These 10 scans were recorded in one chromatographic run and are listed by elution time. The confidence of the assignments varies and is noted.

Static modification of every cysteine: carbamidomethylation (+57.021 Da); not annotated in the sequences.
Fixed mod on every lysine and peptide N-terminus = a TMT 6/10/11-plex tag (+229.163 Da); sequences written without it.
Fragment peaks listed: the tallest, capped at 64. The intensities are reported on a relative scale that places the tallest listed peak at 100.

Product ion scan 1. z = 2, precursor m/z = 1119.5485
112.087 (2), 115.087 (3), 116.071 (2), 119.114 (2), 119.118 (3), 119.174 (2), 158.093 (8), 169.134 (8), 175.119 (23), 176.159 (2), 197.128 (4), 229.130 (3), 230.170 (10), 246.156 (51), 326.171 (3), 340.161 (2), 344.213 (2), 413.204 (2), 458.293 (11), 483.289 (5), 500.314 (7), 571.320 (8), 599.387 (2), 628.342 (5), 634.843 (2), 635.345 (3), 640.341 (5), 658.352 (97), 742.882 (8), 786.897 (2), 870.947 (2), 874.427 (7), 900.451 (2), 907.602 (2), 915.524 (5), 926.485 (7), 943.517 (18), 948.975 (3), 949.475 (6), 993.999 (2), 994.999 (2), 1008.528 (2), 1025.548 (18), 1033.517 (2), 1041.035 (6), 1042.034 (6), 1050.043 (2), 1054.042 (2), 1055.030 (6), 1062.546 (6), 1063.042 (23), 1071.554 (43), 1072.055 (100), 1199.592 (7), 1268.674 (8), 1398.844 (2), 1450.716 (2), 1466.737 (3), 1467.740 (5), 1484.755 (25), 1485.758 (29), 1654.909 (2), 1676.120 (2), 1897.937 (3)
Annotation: none
Likeliest peptide: no reliable match
Measured neutral mass: 2237.082 Da

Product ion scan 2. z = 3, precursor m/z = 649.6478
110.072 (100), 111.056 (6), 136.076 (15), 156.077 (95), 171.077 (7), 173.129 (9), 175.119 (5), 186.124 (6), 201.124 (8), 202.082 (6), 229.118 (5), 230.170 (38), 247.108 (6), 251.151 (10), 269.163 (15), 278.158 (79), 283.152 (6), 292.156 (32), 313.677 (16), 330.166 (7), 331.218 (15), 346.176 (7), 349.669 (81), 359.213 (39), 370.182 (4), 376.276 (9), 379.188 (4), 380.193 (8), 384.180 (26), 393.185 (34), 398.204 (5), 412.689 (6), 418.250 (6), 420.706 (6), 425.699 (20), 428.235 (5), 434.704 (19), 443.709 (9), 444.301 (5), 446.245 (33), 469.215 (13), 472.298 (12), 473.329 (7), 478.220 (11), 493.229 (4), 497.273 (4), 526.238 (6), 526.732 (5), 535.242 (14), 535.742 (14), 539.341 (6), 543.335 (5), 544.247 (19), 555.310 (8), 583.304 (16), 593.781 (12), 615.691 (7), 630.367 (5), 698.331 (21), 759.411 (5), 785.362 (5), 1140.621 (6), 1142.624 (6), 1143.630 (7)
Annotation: none
Likeliest peptide: no reliable match
Measured neutral mass: 1945.922 Da

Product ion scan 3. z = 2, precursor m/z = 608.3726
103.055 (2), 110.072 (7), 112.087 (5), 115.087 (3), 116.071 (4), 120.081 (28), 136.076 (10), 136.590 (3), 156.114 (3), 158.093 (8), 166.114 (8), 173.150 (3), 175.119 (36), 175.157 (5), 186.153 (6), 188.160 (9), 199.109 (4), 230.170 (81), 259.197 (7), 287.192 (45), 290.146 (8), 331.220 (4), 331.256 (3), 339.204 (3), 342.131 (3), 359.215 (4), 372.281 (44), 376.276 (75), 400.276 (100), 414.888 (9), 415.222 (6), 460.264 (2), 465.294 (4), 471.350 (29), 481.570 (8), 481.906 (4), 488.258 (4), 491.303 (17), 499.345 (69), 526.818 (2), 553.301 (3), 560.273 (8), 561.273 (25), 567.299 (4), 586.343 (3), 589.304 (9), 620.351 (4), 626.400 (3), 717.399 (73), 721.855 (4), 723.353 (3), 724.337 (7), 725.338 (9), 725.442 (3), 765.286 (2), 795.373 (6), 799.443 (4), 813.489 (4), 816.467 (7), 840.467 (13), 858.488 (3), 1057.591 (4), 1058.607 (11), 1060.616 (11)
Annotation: 400.276 b2+, 230.170 tag ion, 376.276 y1+, 717.399 y4+, 499.345 b3+, 287.192 b1+, 372.281 a2+, 471.350 a3+, 491.303 y2+, 840.467 b6+, 816.467 y5+, 259.197 a1+, 799.443 y5-NH3+, 620.351 y3+, 342.131 PED internal, 725.442 b5+
Likeliest peptide: GLVPEDK
How sure: 0.99
Could also be: n/a
Modified residues: only the fixed ones
Mass error: +2.5 ppm
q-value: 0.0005
Taxon: Mus musculus
Measured neutral mass: 1214.731 Da

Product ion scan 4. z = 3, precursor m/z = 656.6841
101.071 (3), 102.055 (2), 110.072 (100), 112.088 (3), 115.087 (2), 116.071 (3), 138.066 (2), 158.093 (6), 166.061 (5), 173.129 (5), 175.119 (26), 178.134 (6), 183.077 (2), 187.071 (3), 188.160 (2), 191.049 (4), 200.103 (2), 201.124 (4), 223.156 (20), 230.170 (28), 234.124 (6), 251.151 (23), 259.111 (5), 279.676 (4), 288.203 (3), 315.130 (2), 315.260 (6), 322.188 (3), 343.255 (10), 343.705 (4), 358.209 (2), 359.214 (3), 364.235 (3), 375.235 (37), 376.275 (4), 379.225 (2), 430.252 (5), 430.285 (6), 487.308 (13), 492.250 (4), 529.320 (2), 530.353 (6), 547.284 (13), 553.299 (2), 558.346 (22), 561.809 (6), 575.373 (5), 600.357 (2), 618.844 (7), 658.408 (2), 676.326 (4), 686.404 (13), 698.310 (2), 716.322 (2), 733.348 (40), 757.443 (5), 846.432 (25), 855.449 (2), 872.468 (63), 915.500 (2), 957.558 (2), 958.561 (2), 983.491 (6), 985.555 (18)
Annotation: 110.072 Imm-H, 872.468 b7+, 733.348 y7+, 375.235 y3+, 230.170 tag ion, 175.119 y1+, 846.432 y8+, 251.151 LH internal, 558.346 b4+, 223.156 LH-CO internal, 985.555 b8+, 686.404 b5+, 487.308 b3+, 547.284 y5+, 343.255 b1+, 530.353 a4+, 158.093 y1-NH3+, 983.491 y9+, 430.285 b2+, 561.809 b9++, 315.260 a1+, 173.129 SI-CO internal, 757.443 b6+, 492.250 y9++, 201.124 SI internal, 676.326 y6+, 364.235 LHI internal, 101.071 Imm-Q, 112.088 Imm-R-NH3, 288.203 y2+, 187.071 AD internal, 315.130 QAD internal, 102.055 Imm-E, 958.561 a8+ isotope, 957.558 a8+, 553.299 b9-NH3++, 716.322 y7-NH3+, 200.103 AQ internal, 358.209 y3-NH3+, 658.408 a5+, 855.449 b7-NH3+
Likeliest peptide: LSGAQADLHIGEGDSIR
How sure: 0.99
Could also be: n/a
Modified residues: only the fixed ones
Mass error: +1.5 ppm
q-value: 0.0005
Taxon: Mus musculus
Measured neutral mass: 1967.030 Da

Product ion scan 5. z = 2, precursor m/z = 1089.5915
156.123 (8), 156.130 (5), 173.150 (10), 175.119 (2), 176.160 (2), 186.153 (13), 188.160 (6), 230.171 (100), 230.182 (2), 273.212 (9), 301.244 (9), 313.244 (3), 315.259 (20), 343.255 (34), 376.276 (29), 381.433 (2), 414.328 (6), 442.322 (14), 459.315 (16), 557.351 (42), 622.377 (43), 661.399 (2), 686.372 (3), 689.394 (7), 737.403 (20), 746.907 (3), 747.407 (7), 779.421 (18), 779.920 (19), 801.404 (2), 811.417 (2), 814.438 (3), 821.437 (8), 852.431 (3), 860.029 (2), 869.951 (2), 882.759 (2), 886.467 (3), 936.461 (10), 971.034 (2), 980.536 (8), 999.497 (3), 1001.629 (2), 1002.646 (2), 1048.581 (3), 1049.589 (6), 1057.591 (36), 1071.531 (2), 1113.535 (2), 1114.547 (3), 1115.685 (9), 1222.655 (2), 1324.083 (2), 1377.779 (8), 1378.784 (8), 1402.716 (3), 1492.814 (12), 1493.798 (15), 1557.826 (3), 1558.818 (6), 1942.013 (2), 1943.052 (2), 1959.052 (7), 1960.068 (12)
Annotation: 230.171 tag ion, 622.377 y3-CH4SO+, 557.351 b3+, 1057.591 parent-CH4SO++, 343.255 b1+, 376.276 y1+, 737.403 y4-CH4SO+, 315.259 a1+, 779.920 y9-CH4SO++ isotope, 779.421 y9-CH4SO++, 459.315 y2-CH4SO+, 442.322 b2+, 1492.814 b9+, 1115.685 b6+, 1378.784 b8+ isotope, 1377.779 b8+, 689.394 b8++, 414.328 a2+, 746.907 b9++, 686.372 y3+, 1557.826 y9-CH4SO+, 999.497 y6-CH4SO+, 852.431 y5-CH4SO+, 811.417 y9++, 801.404 y4+
Likeliest peptide: LVDSKNFDDYM(ox)K
How sure: 0.99
Could also be: n/a
Modified residues: oxidation on M11
Mass error: +1.7 ppm
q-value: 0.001
Taxon: Mus musculus
Measured neutral mass: 2177.168 Da

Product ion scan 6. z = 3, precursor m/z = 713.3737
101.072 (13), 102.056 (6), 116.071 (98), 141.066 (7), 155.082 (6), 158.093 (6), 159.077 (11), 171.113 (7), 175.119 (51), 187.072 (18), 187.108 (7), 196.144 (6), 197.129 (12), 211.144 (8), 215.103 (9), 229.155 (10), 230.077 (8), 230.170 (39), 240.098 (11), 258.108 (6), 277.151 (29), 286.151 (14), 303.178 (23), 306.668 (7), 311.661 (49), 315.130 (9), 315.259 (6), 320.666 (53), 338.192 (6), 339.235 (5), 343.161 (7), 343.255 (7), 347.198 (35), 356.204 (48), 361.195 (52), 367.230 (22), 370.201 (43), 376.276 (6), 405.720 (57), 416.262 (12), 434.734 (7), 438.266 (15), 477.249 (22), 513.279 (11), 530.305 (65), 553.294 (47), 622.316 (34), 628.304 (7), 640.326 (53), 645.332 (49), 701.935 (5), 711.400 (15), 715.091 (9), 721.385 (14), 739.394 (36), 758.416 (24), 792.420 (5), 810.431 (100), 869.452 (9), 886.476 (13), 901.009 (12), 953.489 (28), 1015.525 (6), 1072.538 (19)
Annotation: 530.305 y4+, 175.119 y1+, 645.332 y5+, 553.294 b3+, 230.170 tag ion, 277.151 b3++, 953.489 b7+, 758.416 y6+, 303.178 y2+, 367.230 b1+, 477.249 b7++, 1072.538 y9+, 438.266 b2+, 286.151 y2-NH3+, 101.072 Imm-Q, 886.476 y7+, 416.262 y3+, 513.279 y4-NH3+, 315.130 GEQ internal, 869.452 y7-NH3+, 434.734 y7-H2O++, 628.304 y5-NH3+, 343.161 IDN internal, 158.093 y1-NH3+, 1015.525 y8+, 102.056 Imm-E, 339.235 a1+
Likeliest peptide: HADTVAELGEQIDNLQR
How sure: 0.99
Could also be: n/a
Modified residues: only the fixed ones
Mass error: +1.2 ppm
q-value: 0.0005
Taxon: Mus musculus
Measured neutral mass: 2137.099 Da

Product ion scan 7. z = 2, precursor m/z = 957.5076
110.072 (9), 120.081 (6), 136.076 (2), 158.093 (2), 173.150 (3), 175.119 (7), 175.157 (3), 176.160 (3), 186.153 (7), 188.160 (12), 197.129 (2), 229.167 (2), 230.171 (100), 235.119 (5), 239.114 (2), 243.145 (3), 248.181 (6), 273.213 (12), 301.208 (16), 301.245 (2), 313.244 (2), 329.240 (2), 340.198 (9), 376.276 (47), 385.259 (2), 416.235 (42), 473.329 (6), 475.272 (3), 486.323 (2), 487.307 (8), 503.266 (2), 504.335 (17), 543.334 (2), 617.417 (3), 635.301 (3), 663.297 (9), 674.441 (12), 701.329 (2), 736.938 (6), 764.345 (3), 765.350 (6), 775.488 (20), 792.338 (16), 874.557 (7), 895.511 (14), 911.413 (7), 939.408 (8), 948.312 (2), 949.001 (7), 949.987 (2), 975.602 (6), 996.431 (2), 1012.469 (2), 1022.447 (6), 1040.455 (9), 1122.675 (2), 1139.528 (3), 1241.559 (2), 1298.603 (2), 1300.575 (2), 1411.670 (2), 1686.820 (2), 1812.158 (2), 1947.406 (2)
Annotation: 230.171 tag ion, 376.276 y1+, 416.235 b2+, 775.488 y5+, 504.335 y2+, 301.208 b1+, 792.338 b5+, 674.441 y4+, 273.213 a1+, 663.297 b4+, 1040.455 b7+, 487.307 y2-NH3+, 939.408 b6+, 911.413 a6+, 949.001 parent-NH3++, 874.557 y6+, 120.081 Imm-F, 1022.447 b7-H2O+, 975.602 y7+, 764.345 a5+, 635.301 a4+, 617.417 y3+, 475.272 a3+, 1139.528 b8+, 1122.675 y8+, 503.266 b3+, 486.323 y2-H2O+
Likeliest peptide: ADSCEFTVTGLQK
How sure: 0.99
Could also be: n/a
Modified residues: only the fixed ones
Mass error: +1.9 ppm
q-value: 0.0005
Taxon: Mus musculus
Measured neutral mass: 1913.001 Da

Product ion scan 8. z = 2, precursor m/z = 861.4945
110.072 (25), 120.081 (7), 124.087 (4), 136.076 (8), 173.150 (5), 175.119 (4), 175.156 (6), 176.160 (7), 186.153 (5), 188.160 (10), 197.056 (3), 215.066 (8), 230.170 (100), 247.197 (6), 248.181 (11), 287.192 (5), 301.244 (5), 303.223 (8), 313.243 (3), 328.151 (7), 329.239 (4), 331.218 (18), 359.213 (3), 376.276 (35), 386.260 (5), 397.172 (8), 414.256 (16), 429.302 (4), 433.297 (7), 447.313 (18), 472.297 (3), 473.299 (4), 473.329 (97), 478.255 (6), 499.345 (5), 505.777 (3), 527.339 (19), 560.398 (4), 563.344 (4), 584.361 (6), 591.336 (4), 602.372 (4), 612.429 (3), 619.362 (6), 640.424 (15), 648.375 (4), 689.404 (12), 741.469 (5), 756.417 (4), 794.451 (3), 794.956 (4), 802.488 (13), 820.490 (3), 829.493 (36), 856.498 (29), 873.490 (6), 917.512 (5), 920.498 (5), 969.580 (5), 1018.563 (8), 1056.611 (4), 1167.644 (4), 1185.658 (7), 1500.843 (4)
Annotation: 230.170 tag ion, 473.329 y2+, 829.493 parent-CH4SO++, 376.276 y1+, 856.498 b6-CH4SO+, 527.339 b3-CH4SO+, 331.218 b1+, 414.256 b2-CH4SO+, 640.424 b4-CH4SO+, 802.488 y5+, 689.404 y4+, 303.223 a1+, 1018.563 y7+, 1185.658 b9-CH4SO+, 584.361 y3-H2O+, 478.255 b2+, 920.498 b6+, 741.469 b5-CH4SO+, 917.512 y6+, 969.580 b7-CH4SO+, 1056.611 b8-CH4SO+, 591.336 b3+, 563.344 a3+, 602.372 y3+
Likeliest peptide: TM(ox)LLTDISEPK
How sure: 0.99
Could also be: n/a
Modified residues: oxidation on M2
Mass error: +3.4 ppm
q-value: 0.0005
Taxon: Mus musculus
Measured neutral mass: 1720.974 Da

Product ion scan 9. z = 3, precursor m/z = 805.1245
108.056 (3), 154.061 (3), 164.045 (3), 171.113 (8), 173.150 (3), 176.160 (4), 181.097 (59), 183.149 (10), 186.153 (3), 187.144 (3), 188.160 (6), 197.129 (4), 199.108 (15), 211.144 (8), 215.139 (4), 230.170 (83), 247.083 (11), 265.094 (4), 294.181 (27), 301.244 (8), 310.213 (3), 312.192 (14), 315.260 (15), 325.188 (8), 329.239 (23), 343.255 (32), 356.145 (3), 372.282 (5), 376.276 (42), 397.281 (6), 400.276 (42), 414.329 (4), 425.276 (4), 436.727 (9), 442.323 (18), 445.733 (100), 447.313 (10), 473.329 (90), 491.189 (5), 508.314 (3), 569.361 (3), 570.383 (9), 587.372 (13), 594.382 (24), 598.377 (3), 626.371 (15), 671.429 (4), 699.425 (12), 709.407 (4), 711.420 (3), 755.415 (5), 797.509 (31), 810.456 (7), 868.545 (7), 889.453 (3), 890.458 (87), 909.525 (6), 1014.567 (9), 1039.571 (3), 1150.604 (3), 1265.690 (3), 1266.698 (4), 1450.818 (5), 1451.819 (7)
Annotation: none
Likeliest peptide: unidentified
Measured neutral mass: 2412.352 Da
Several fragments fit a peptide of similar m/z: LVQEVTDFAK (2+), giving 376.276 y1+, 442.323 b2+, 447.313 y2+, 570.383 b3+, 594.382 y3+, 699.425 b4+, 709.407 y4+, 810.456 y5+, 909.525 y6+, 1014.567 b7+, 1265.690 y9+

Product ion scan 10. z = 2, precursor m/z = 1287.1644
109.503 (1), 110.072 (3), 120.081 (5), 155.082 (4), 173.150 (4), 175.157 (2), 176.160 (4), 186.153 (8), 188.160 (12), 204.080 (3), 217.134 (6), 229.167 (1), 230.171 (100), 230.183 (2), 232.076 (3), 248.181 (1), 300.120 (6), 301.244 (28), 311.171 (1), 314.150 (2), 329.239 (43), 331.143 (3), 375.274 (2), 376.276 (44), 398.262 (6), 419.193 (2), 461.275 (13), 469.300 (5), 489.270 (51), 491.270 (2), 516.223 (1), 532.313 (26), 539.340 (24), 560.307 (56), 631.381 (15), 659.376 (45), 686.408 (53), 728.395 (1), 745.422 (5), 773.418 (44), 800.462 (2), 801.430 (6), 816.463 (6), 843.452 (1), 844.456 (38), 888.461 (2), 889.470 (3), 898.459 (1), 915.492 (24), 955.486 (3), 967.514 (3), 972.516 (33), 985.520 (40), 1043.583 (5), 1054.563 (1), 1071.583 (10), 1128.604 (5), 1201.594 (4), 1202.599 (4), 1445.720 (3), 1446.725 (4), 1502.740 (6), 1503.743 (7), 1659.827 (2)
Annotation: 230.171 tag ion, 560.307 b3+, 686.408 y3+, 489.270 b2+, 659.376 b4+, 773.418 b5+, 376.276 y1+, 329.239 b1+, 985.520 y6+, 844.456 b6+, 972.516 b8+, 301.244 a1+, 532.313 a3+, 539.340 y2+, 915.492 b7+, 631.381 a4+, 461.275 a2+, 1071.583 b9+, 1503.743 y11+ isotope, 801.430 y4+, 816.463 a6+, 1502.740 y11+, 300.120 PSD internal, 745.422 a5+, 120.081 Imm-F, 1043.583 a9+, 1128.604 b10+, 1202.599 y8+ isotope, 155.082 GP internal, 1446.725 y10+ isotope, 1201.594 y8+, 331.143 CAV internal, 204.080 CA-CO internal, 955.486 b8-NH3+, 232.076 CA internal, 1445.720 y10+, 967.514 y6-H2O+, 888.461 y5+, 1054.563 b9-NH3+, 311.171 GVGP internal, 898.459 b7-NH3+
Likeliest peptide: VCAVNAAGVGPFSEPSDFYK
How sure: 0.99
Could also be: n/a
Modified residues: only the fixed ones
Mass error: +4.1 ppm
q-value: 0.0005
Taxon: Mus musculus
Measured neutral mass: 2572.314 Da

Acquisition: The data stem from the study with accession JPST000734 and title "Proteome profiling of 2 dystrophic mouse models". Sample origin: Mus musculus. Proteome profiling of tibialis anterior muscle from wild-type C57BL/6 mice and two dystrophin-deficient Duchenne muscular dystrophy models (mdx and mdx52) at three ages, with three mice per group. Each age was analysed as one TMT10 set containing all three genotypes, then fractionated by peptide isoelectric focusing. Sample conditions: strain: C57BL/6 background; material: tibialis anterior muscle; health: mixed: healthy and Duchenne muscular dystrophy models; multiplexed genotypes: wild type, mdx, mdx52 (3 mice each); fraction: IEF fraction 45. Peptides were produced with trypsin as the protease. Recorded with HCD fragmentation (instrument: Q Exactive).